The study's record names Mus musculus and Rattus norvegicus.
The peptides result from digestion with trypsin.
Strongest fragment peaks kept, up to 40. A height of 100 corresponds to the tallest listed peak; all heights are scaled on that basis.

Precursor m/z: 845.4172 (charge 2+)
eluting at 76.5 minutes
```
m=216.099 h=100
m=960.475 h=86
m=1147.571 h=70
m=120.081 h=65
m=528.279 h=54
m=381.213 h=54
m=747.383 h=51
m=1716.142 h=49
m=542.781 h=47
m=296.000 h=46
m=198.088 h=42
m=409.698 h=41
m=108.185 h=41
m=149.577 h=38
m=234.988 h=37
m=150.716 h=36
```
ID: GASQSLWDVFAFSFK
Estimated probability: 90%
Peak labels: immonium F 120.081 | b3-H2O 198.088 | b3 216.099 | y3 381.213 | y4 528.279 | y8 960.475